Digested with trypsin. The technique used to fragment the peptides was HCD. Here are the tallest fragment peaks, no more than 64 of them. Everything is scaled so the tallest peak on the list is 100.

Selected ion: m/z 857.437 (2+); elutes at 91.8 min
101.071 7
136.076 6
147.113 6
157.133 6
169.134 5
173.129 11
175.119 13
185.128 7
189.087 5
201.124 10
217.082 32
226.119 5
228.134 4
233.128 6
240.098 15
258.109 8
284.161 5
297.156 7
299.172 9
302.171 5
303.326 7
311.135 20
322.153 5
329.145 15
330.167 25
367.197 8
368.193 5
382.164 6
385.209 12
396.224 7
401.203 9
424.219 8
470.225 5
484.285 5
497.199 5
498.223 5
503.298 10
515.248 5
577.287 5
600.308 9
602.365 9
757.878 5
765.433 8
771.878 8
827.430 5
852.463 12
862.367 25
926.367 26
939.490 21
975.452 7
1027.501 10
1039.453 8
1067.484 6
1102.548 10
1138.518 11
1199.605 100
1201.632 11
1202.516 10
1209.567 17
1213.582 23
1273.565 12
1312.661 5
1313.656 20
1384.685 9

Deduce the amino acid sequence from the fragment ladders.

The precursor's neutral mass is 1712.859 Da, given m/z 857.437 and charge 2+.

The y-ion series, read from the C-terminus, with a start of 19.018 (water plus a proton):
y1 175.119: +156.101 = R
y? 503.298: +328.179 = a gap, not read here
y? 602.365: +99.067 = V
y? 765.433: +163.068 = Y
y? 852.463: +87.030 = S
y? 939.490: +87.027 = S
y? 1102.548: +163.058 = Y
y? 1199.605: +97.057 = P
y? 1313.656: +114.051 = N
y? 1384.685: +71.029 = A
Delta (MH+ - last y): 329.18 = a gap, not read here

b series, reading in from the N-terminus, initial value a proton (1.007):
b2 217.082: +216.075 = a gap that could be D + T, or E + S
b3 330.167: +113.085 = L/I
b4 401.203: +71.036 = A
b5 515.248: +114.045 = N

So far the sequence reads <216.075>LANPYSSYV<328.179>R, with masses in place of the unread parts. Any L could be I.

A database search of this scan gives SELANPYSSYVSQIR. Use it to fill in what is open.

Gap 216.075 -> SE (216.075)
Gap 328.179 -> SQI (328.175)
Whole peptide: calculated 1712.837 Da, measured 1712.859.

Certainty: probable, 90%
Peak labels:
175.119: y1
503.298: y4
602.365: y5
765.433: y6
852.463: y7
939.490: y8
1102.548: y9
1199.605: y10
600.308: y10^2
1313.656: y11
1384.685: y12
217.082: b2
330.167: b3
401.203: b4
515.248: b5
498.223: b5-NH3
189.087: a2
302.171: a3
157.133: int. LA-CO
185.128: int. LA
299.172: int. LAN
396.224: int. LANP
101.071: Q immonium
136.076: Y immonium